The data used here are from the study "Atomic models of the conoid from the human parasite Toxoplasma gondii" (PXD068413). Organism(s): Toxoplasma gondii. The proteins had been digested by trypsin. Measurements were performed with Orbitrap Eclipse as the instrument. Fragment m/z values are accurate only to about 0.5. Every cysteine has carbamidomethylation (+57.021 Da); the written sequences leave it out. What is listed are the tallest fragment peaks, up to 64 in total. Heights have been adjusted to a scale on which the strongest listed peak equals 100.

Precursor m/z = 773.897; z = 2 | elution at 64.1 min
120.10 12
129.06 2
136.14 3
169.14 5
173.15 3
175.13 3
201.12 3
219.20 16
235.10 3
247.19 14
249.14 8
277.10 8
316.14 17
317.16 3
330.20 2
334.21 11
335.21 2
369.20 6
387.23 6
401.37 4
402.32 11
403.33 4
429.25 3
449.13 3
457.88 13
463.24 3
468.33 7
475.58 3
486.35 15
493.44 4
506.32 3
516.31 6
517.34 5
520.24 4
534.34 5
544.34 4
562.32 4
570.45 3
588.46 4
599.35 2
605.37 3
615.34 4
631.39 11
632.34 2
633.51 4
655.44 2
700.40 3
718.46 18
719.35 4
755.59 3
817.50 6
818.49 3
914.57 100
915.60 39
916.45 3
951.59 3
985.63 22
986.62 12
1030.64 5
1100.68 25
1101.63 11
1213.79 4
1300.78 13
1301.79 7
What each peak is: y1 = 175.13 | y4 = 402.32 | y5 = 517.34 | y7 = 631.39 | y8 = 718.46 | y9 = 817.50 | y10 = 914.57 | y10++ = 457.88 | y11 = 985.63 | y11++ = 493.44 | y12 = 1100.68 | y13 = 1213.79 | y14 = 1300.78 | b2 = 247.19 | b3 = 334.21 | b5 = 562.32 | b6 = 633.51 | b11 = 1030.64 | y8-H2O = 700.40 | b3-H2O = 316.14 | b4-H2O = 429.25 | b5-H2O = 544.34 | b6-H2O = 615.34 | a2 = 219.20 | a5 = 534.34 | a6 = 605.37 | imm F = 120.10 | y4 iso1 = 403.33 | y7 iso1 = 632.34 | y8 iso1 = 719.35 | y9 iso1 = 818.49 | y10 iso1 = 915.60 | y11 iso1 = 986.62 | y12 iso1 = 1101.63
First choice: VFSLDAPVSGGDVGAR, probability 0.99
Chemical formula: C67H107N19O23
Calculated monoisotopic mass: 1545.7787 Da
Protein match: 3-hydroxyisobutyrate dehydrogenase (TGME49_263430, A0A125YHA8)
Taxon: Toxoplasma gondii
Measured neutral mass: 1545.779 Da